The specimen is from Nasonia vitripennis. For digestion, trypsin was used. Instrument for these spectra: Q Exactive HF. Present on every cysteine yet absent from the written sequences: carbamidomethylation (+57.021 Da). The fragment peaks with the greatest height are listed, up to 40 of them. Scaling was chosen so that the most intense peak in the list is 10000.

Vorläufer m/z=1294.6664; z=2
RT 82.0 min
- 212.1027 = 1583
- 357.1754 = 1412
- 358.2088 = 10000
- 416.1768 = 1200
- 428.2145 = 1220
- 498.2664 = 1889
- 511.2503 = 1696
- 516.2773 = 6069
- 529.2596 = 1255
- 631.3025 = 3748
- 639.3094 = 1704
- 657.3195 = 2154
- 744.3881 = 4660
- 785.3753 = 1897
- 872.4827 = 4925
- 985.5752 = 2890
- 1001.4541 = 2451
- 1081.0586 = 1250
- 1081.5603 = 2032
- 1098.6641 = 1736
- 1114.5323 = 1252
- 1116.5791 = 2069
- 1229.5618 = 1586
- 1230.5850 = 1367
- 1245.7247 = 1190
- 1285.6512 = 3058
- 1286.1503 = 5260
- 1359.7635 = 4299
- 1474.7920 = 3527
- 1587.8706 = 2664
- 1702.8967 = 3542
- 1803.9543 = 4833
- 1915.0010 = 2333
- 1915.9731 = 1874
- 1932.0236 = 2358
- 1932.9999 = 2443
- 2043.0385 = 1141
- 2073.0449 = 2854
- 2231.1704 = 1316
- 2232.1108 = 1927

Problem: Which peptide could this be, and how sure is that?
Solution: AGIDATQQTDIDNFLLKLDGTPNK
Match confidence: 99%

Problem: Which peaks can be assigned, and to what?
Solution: 212.1027 (internal-PN), 357.1754 (b4), 358.2088 (y3), 416.1768 (internal-DATQ), 428.2145 (b5), 498.2664 (y5-H2O), 511.2503 (b6-H2O), 516.2773 (y5), 529.2596 (b6), 631.3025 (y6), 639.3094 (b7-H2O), 657.3195 (b7), 744.3881 (y7), 785.3753 (b8), 872.4827 (y8), 985.5752 (y9), 1001.4541 (b10), 1081.0586 (y19^2), 1081.5603 (y19^2 13C), 1098.6641 (y10), 1114.5323 (b11), 1116.5791 (y20^2), 1229.5618 (b12), 1245.7247 (y11), 1285.6512 (p-H2O^2), 1286.1503 (p-NH3^2), 1359.7635 (y12), 1474.7920 (y13), 1587.8706 (y14), 1702.8967 (y15), 1803.9543 (y16), 1915.0010 (y17-NH3), 1932.0236 (y17), 2043.0385 (y18-NH3), 2073.0449 (b19)